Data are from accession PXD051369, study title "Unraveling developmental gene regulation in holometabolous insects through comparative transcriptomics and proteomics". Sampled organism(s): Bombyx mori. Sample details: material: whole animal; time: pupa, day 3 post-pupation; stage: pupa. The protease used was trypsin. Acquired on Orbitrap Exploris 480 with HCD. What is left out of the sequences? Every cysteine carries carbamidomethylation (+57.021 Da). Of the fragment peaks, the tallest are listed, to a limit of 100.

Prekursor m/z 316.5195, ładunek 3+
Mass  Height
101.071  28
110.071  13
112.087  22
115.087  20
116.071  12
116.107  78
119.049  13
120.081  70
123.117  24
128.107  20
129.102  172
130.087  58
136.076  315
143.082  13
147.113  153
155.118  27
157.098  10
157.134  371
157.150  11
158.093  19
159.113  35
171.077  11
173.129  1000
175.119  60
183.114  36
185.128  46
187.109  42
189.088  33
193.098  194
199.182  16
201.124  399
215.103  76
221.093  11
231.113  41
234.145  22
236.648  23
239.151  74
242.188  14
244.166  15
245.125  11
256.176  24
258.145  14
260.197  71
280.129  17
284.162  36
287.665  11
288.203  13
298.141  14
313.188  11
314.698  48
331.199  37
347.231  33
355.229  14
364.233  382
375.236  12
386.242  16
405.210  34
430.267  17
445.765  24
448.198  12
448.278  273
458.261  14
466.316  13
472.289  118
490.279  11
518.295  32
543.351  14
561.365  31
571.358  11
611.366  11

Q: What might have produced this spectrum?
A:
1. GYVRPLSR (confidence 99%)

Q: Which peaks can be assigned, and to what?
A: y1 (175.119), y3 (375.236), y4 (472.289), y4 2+ (236.648), y5 2+ (314.698), y6 2+ (364.233), y7 2+ (445.765), b2 (221.093), y1-NH3 (158.093), y2-NH3 (245.125), y5-NH3 (611.366), y6-H2O 2+ (355.229), a2 (193.098), internal-VRPL (466.316), imm(R-NH3) (112.087), imm(Y) (136.076)

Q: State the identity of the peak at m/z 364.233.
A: Peak at m/z 364.233, assigned y6 2+: the last 6 residues (VRPLSR), charge 2+.

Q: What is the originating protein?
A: Ketosynthase family 3 (KS3) domain-containing protein (A0A8R2M228), residues 1673 to 1680 (not unique: other genes encoding it, 4).

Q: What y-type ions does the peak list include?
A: y1, y3, y4, y5, y6 and y7.